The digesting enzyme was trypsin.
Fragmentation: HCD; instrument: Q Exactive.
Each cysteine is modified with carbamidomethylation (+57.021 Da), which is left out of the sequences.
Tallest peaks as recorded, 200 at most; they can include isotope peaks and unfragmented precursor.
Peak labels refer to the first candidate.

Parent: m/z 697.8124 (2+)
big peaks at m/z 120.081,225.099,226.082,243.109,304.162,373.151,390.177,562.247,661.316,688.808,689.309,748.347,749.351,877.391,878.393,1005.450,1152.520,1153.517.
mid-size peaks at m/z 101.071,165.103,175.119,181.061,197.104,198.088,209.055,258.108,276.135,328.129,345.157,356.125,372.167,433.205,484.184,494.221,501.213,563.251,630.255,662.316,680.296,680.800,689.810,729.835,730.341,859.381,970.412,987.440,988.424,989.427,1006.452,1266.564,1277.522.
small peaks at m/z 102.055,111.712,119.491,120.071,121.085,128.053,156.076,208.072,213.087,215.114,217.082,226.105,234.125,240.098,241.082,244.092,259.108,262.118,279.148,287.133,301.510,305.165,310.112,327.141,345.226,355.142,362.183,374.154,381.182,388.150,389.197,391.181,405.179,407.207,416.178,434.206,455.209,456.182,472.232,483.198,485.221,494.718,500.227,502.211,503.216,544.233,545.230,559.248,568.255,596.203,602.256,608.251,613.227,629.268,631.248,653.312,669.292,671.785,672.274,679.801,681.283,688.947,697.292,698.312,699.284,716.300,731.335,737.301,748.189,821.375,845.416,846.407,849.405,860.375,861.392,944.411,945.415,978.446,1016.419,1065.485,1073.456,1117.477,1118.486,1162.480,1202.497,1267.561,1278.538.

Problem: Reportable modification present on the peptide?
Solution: No reportable modification.

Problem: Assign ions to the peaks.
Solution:
a(1)	101.071
immonium E	102.055
immonium F	120.081
immonium F M+1	121.085
y(1)	175.119
a(2)	215.114
internal ES	217.082
b(2)-H2O	225.099
b(2)-NH3	226.082
internal NF-CO	234.125
internal QE-H2O	240.098
b(2)	243.109
internal QE	258.108
internal NF	262.118
internal FQ	276.135
y(2)-NH3	287.133
y(2)	304.162
y(2) M+1	305.165
a(3)	362.183
b(3)-H2O	372.167
b(3)-NH3	373.151
b(3)-NH3 M+1	374.154
b(3)	390.177
b(3) M+1	391.181
internal FQE	405.179
y(3)-NH3	416.178
y(3)	433.205
y(3) M+1	434.206
y(8)-H2O(2+)	494.221
y(8)-H2O(2+) M+1	494.718
b(4)-H2O	500.227
b(4)-NH3	501.213
b(4)-NH3 M+1	502.211
b(4)-NH3 M+2	503.216
y(4)-H2O	544.233
y(4)	562.247
y(4) M+1	563.251
y(9)-NH3(2+)	568.255
b(5)-H2O	629.268
b(5)-NH3	630.255
y(5)	661.316
y(5) M+1	662.316
parent-H2O(2+)	688.808
parent-H2O(2+) M+1	689.309
parent-H2O(2+) M+2	689.810
b(6)-H2O	716.300
y(6)-H2O	730.341
y(6)	748.347
y(6) M+1	749.351
y(7)-H2O	859.381
y(7)	877.391
y(7) M+1	878.393
b(8)-H2O	944.411
b(8)-H2O M+1	945.415
y(8)-H2O	987.440
y(8)-NH3	988.424
y(8)-NH3 M+1	989.427
y(8)	1005.450
y(8) M+1	1006.452
b(9)-H2O	1073.456
y(9)	1152.520
y(9) M+1	1153.517
b(10)-H2O	1202.497
y(10)	1266.564
y(10) M+1	1267.561

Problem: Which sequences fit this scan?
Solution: {"QNFQESVEEER": "very strong, 99%"}

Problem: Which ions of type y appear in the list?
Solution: y1, y2, y3, y4, y5, y6, y7, y8, y9 and y10.